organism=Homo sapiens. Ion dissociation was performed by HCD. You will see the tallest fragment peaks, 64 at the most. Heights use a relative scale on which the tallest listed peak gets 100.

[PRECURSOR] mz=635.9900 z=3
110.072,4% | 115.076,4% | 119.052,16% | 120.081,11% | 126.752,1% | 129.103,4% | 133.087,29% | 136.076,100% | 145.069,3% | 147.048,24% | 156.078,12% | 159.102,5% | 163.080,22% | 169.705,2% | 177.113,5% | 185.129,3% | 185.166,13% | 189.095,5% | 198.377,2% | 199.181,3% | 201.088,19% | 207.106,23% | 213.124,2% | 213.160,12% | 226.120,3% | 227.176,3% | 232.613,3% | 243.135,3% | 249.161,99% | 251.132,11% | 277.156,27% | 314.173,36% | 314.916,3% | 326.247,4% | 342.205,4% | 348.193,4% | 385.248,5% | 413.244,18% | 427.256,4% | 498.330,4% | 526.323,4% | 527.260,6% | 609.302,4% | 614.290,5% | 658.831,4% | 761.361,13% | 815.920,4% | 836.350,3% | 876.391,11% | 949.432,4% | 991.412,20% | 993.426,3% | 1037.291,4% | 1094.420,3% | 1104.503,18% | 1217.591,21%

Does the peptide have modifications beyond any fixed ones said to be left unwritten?
No.

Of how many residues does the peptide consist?
The peptide is 16 residues long.

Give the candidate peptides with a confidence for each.
- YLAEIVLIDDFSNKEH [very likely]

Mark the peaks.
136.076,Y immonium
249.161,a2
314.173,int(LAE)
277.156,b2
1217.591,y10
991.412,y8
201.088,int(AE)
413.244,int(AEIV)
1104.503,y9
185.166,int(IV-28)
761.361,y6
156.078,y1
213.160,int(IV)
120.081,F immonium
876.391,y7
527.260,y4
614.290,y5
348.193,b3
609.302,y10^2
658.831,y11^2
342.205,int(EIV)
110.072,H immonium
427.256,int(LAEI)
326.247,int(IVL)
185.129,int(LA)
199.181,int(LI-28)
243.135,int(EI)
227.176,int(LI)

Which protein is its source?
N-acetylgalactosaminyltransferase 7 (GALNT7, Q86SF2), residues 238 to 253.

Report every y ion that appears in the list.
y1, y4, y5, y6, y7, y8, y9, y10 and y11.

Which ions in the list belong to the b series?
b2 and b3.